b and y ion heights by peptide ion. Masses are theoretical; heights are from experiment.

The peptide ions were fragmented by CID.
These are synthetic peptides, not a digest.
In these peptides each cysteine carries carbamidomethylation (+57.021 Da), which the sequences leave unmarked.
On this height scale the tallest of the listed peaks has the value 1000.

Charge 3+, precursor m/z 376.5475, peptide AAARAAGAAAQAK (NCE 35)
'493.281' '1000' "y11^2"
'528.799' '90' "y12^2"
'356.198' '80' "b9^2"
'457.762' '70' "y10^2"
'143.081' '60' "b2"
'320.680' '50' "b8^2"
'370.220' '50' "b4"
'417.246' '50' "y4"
'244.645' '40' "y5^2"
'488.283' '40' "y5"
'256.651' '30' "b6^2"
'640.353' '30' "b8"
'308.674' '20' "y7^2"
'512.294' '20' "b6"
'569.315' '20' "b7"
'214.119' '10' "b3"
'285.161' '10' "b7^2"
'344.193' '10' "y8^2"
'441.257' '10' "b5"
'455.746' '10' "b11^2"

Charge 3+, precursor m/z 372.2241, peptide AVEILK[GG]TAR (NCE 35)
'472.780' '1000' "y7^2"
'295.174' '370' "y4^2"
'171.113' '340' "b2"
'351.716' '340' "y5^2"
'347.204' '330' "y3"
'408.259' '180' "y6^2"
'526.324' '120' "b5"
'413.239' '110' "b4"
'300.155' '90' "b3"
'522.314' '80' "y8^2"
'246.156' '60' "y2"
'384.734' '50' "b6^2"
'435.258' '40' "b7^2"
'589.342' '40' "y4"
'175.119' '30' "y1"
'702.426' '30' "y5"

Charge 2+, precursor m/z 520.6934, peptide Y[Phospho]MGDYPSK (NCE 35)
'666.309' '1000' "y6"
'375.077' '250' "b2"
'331.198' '210' "y3"
'494.261' '170' "y4"
'710.189' '160' "b5"
'547.126' '70' "b4"
'609.288' '40' "y5"
'797.350' '30' "y7"
'234.145' '20' "y2"
'333.658' '20' "y6^2"
'432.099' '20' "b3"
'807.242' '20' "b6"
'894.274' '20' "b7"

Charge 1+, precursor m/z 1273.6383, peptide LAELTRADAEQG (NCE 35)
'870.468' '1000' "b8"
'1070.548' '480' "b10"
'960.474' '350' "y9"
'1198.606' '140' "b11"
'684.404' '90' "b6"
'941.505' '80' "b9"
'755.441' '50' "b7"
'1089.517' '40' "y10"
'847.390' '30' "y8"
'1160.554' '20' "y11"
'746.343' '10' "y7"

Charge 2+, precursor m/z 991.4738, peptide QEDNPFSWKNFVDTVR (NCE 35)
'805.410' '1000' "y13^2"
'850.442' '447' "y7"
'862.923' '342' "y14^2"
'375.235' '290' "y3"
'748.388' '290' "y12^2"
'1164.616' '237' "y9"
'1251.648' '237' "y10"
'978.537' '184' "y8"
'1495.769' '184' "y12"
'736.399' '132' "y6"
'490.262' '105' "y4"
'1607.713' '105' "b13"
'566.757' '79' "b9^2"
'589.330' '79' "y5"
'927.444' '53' "y15^2"
'1609.812' '53' "y13"
'731.299' '26' "b6"
'1004.411' '26' "b8"
'1398.716' '26' "y11"
'1492.686' '26' "b12"

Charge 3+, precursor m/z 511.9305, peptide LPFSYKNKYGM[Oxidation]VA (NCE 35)
'710.850' '1000' "y12^2"
'662.324' '717' "y11^2"
'722.868' '188' "b12^2"
'588.790' '106' "y10^2"
'673.334' '59' "b11^2"
'211.144' '35' "b2"
'445.245' '24' "b4"
'489.774' '24' "b8^2"
'545.273' '24' "y9^2"
'556.244' '24' "y5"
'798.381' '24' "y7"
'463.742' '12' "y8^2"
'608.308' '12' "b5"
'736.403' '12' "b6"

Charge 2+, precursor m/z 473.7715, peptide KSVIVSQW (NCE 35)
'742.446' '1000' "b7"
'527.355' '860' "b5"
'420.188' '520' "y3"
'205.097' '490' "y1"
'428.287' '360' "b4"
'519.256' '250' "y4"
'614.387' '180' "b6"
'333.156' '140' "y2"
'216.134' '120' "b2"
'315.203' '110' "b3"
'371.727' '70' "b7^2"
'632.340' '60' "y5"

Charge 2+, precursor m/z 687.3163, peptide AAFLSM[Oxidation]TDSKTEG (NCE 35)
'649.800' '1000' "b12^2"
'1169.551' '283' "b11"
'585.279' '239' "b11^2"
'1068.503' '239' "b10"
'636.284' '217' "y6"
'616.279' '152' "y11^2"
'971.399' '152' "y9"
'534.755' '130' "b10^2"
'403.234' '65' "b4"
'637.301' '65' "b6"
'737.331' '65' "y7"
'738.349' '65' "b7"
'853.376' '65' "b8"
'940.408' '65' "b9"
'290.150' '43' "b3"
'306.130' '43' "y3"
'434.225' '43' "y4"
'521.257' '43' "y5"
'884.367' '43' "y8"
'490.266' '22' "b5"
'1084.483' '22' "y10"

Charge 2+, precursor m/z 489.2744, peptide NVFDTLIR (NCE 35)
'764.430' '1000' "y6"
'214.119' '220' "b2"
'617.362' '100' "y5"
'361.187' '60' "b3"
'288.203' '30' "y2"
'432.253' '20' "y7^2"
'502.335' '20' "y4"
'690.346' '20' "b6"
'803.430' '20' "b7"
'175.119' '10' "y1"
'401.287' '10' "y3"
'476.214' '10' "b4"